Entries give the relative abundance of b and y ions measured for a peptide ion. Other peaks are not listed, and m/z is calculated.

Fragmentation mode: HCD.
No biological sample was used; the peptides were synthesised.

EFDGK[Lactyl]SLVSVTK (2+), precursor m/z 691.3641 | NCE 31
147.113 84 <y1>
248.160 75 <y2>
277.118 14 <b2>
347.229 19 <y3>
434.261 76 <y4>
467.284 6 <y8++>
495.795 2 <y9++>
518.253 1 <b9++>
533.329 52 <y5>
553.309 3 <y10++>
626.843 12 <y11++>
646.413 33 <y6>
733.445 100 <y7>
736.315 15 <b6>
849.399 8 <b7>
933.562 12 <y8>
990.583 10 <y9>
1105.610 69 <y10>
1235.615 2 <b11>
1252.678 6 <y11>

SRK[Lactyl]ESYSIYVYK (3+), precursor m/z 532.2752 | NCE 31
147.113 100 <y1>
286.658 2 <y4++>
310.176 13 <y2>
330.669 5 <b5++>
343.200 6 <y5++>
409.245 18 <y3>
412.201 4 <b6++>
444.257 8 <b3>
455.717 3 <b7++>
572.308 22 <y4>
573.299 21 <b4>
643.325 1 <b10++>
660.331 19 <b5>
685.392 13 <y5>
772.424 19 <y6>
823.394 6 <b6>
910.427 4 <b7>
1023.511 2 <b8>
1186.574 1 <b9>

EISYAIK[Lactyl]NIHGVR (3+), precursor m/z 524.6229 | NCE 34
175.119 37 <y1>
234.638 3 <y4++>
243.134 15 <b2>
274.187 5 <y2>
291.180 2 <y5++>
330.166 2 <b3>
331.209 61 <y3>
348.201 5 <y6++>
448.259 77 <y7++>
468.268 76 <y4>
504.801 49 <y8++>
540.320 64 <y9++>
581.352 28 <y5>
621.851 10 <y10++>
649.841 1 <b11++>
665.367 13 <y11++>
695.395 100 <y6>
895.511 100 <y7>
1008.595 29 <y8>
1079.632 34 <y9>
1242.695 1 <y10>

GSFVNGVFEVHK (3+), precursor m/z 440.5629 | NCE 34
145.061 25 <b2>
147.113 22 <y1>
284.172 75 <y2>
292.129 5 <b3>
330.179 12 <y5++>
383.240 34 <y3>
391.198 4 <b4>
408.224 6 <y7++>
465.246 6 <y8++>
512.283 27 <y4>
659.351 100 <y5>
758.420 10 <y6>
815.441 32 <y7>
929.484 36 <y8>

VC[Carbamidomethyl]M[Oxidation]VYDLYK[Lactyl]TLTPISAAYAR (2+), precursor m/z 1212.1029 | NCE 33
175.119 53 <y1>
551.294 16 <y5>
638.326 22 <y6>
848.462 100 <y8>
949.510 29 <y9>
1062.594 22 <y10>
1163.642 56 <y11>
1363.758 38 <y12>

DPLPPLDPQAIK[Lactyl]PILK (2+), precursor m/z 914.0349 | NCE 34
147.113 10 <y1>
213.087 26 <b2>
260.197 16 <y2>
326.171 29 <b3>
373.281 2 <y3>
423.224 78 <b4>
470.334 43 <y4>
520.277 2 <b5>
540.345 5 <y9++>
633.361 2 <b6>
670.450 15 <y5>
702.927 6 <y12++>
748.388 3 <b7>
751.453 100 <y13++>
783.534 5 <y6>
854.571 8 <y7>
982.630 1 <y8>
1044.536 2 <b10>
1079.682 64 <y9>
1157.620 1 <b11>
1194.709 10 <y10>
1307.793 4 <y11>
1404.846 20 <y12>
1501.899 27 <y13>

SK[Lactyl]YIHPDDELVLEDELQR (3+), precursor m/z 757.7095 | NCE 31
175.119 26 <y1>
288.155 23 <b2>
303.178 10 <y2>
395.190 1 <y6++>
416.262 13 <y3>
451.219 11 <b3>
451.733 8 <y7++>
457.224 5 <b7++>
514.738 5 <b8++>
545.304 30 <y4>
564.303 1 <b4>
579.259 23 <b9++>
635.801 13 <b10++>
660.331 55 <y5>
685.335 3 <b11++>
701.362 18 <b5>
737.357 1 <y12++>
741.877 1 <b12++>
789.374 96 <y6>
798.414 1 <b6>
854.413 1 <y14++>
902.458 100 <y7>
913.441 2 <b7>
1001.526 26 <y8>
1028.468 3 <b8>
1092.545 1 <y17++>
1114.610 4 <y9>
1157.511 44 <b9>
1270.595 39 <b10>
1358.680 1 <y11>
1369.663 21 <b11>
1473.707 1 <y12>
1570.760 2 <y13>

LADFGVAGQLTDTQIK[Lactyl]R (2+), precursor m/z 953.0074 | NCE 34
175.119 66 <y1>
185.128 19 <b2>
300.155 15 <b3>
375.235 20 <y2>
488.319 11 <y3>
504.245 18 <b5>
603.314 9 <b6>
717.425 57 <y5>
731.372 36 <b8>
832.452 16 <y6>
933.500 36 <y7>
1046.584 32 <y8>
1174.643 19 <y9>
1231.664 100 <y10>
1302.701 83 <y11>
1458.791 22 <y13>

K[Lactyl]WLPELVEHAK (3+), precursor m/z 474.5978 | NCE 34
147.113 24 <y1>
218.150 16 <y2>
292.164 6 <y5++>
355.209 32 <y3>
387.203 71 <b2>
461.753 11 <y8++>
484.251 44 <y4>
500.287 100 <b3>
583.320 62 <y5>
696.404 23 <y6>
726.382 17 <b5>
825.446 13 <y7>
922.499 13 <y8>

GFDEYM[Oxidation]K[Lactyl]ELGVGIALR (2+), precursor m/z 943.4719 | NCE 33
175.119 77 <y1>
205.097 19 <b2>
288.203 28 <y2>
320.124 30 <b3>
359.240 41 <y3>
449.167 13 <b4>
472.324 9 <y4>
529.346 75 <y5>
628.414 19 <y6>
685.436 100 <y7>
798.520 82 <y8>
856.416 8 <b15++>
927.562 81 <y9>
1127.678 79 <y10>
1274.714 18 <y11>
1437.777 11 <y12>

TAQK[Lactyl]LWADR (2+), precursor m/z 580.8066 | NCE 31
173.092 43 <b2>
175.119 57 <y1>
290.146 16 <y2>
301.151 21 <b3>
361.183 49 <y3>
430.735 6 <y6++>
494.764 9 <y7++>
501.267 20 <b4>
530.283 5 <y8++>
547.262 79 <y4>
614.351 2 <b5>
660.346 100 <y5>
800.430 1 <b6>
860.462 60 <y6>
871.467 1 <b7>
988.521 35 <y7>
1059.558 8 <y8>